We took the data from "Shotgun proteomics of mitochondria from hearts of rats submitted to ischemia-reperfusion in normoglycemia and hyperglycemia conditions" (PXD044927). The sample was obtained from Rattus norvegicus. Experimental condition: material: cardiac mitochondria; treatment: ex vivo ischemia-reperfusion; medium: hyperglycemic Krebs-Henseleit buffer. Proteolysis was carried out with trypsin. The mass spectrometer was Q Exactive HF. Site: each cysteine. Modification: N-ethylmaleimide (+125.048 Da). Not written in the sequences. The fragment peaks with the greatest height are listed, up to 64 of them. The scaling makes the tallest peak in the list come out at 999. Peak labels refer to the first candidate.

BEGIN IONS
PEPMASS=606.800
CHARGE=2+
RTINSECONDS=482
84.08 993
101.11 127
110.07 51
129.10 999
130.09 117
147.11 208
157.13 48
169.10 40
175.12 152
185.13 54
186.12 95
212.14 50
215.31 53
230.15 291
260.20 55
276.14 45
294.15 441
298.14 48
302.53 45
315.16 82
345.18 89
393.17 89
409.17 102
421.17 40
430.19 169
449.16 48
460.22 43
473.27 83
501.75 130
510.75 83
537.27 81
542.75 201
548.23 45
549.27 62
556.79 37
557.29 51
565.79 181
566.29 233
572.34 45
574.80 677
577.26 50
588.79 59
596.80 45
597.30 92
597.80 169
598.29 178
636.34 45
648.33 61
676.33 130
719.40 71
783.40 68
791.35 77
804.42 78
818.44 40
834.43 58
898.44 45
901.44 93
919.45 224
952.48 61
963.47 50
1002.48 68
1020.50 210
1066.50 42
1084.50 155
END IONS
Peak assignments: {"K-17 immonium": 84.08, "a1": 101.11, "y1-18": 129.10, "y1-17": 130.09, "y1": 147.11, "b2-17": 169.10, "b2": 186.12, "y2-64": 230.15, "y2-18": 276.14, "y2": 294.15, "b3-17": 298.14, "b3": 315.16, "y3-64": 345.18, "y3": 409.17, "b4": 430.19, "int GEDF": 449.16, "b8^2+": 460.22, "y4-64": 473.27, "y9-64^2+": 510.75, "y4": 537.27, "y9^2+": 542.75, "a5": 549.27, "y5-64": 572.34, "prec-64^2+": 574.80, "b5": 577.26, "prec-18^2+": 597.80, "prec-17^2+": 598.29, "y5": 636.34, "a6": 648.33, "b6": 676.33, "y6-64": 719.40, "y6": 783.40, "b7": 804.42, "y7": 898.44, "b8-18": 901.44, "b8": 919.45, "y8-64": 963.47, "b9-64": 1002.48, "y9-64": 1020.50, "b9": 1066.50, "y9": 1084.50}
Suggested sequence: KGEDFVKN[+0.9840]M[+15.9949]K (0.99)
PTMs: deamidation on N8 and oxidation on M9
Molecular formula: C52H85N13O18S
Intensity explained: 80%
Bonds covered: 9 of 9
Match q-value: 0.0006
Observed mass: 1211.585 Da